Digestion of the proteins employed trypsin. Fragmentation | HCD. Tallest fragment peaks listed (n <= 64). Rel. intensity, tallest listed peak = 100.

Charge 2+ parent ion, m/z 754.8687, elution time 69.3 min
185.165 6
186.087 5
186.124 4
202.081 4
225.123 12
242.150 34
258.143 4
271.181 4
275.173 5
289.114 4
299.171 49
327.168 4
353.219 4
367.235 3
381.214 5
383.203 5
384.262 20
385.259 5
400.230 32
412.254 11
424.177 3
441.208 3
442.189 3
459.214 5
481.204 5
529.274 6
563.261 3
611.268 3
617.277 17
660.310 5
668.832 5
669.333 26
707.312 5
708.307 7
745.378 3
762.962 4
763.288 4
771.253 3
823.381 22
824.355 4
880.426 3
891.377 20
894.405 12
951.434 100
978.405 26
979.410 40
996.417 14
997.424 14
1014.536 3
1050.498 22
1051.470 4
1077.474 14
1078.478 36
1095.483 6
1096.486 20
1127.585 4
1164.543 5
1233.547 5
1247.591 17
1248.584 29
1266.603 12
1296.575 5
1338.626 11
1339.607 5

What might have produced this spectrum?
AVSSNVGAYMQ(+0.98)PGAR
Confidence in the match: 0.99

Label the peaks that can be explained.
y4 400.230, y5 529.274, y6 660.310, y7 823.381, y8 894.405, y9 951.434, y10 1050.498, y11 1164.543, y13 1338.626, b3 258.143, b5 459.214, y4-NH3 383.203, y12-H2O 1233.547, y12-H2O^2+ 617.277, b4-H2O 327.168, b5-H2O 441.208, b5-NH3 442.189, b8-NH3 669.333, int(SSN) 289.114

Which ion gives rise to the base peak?
The peak at m/z 951.434 is assigned to y9, which represents the last 9 residues (GAYMQPGAR), charge 1+.

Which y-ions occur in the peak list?
y4, y5, y6, y7, y8, y9, y10, y11 and y13.

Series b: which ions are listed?
b3 and b5.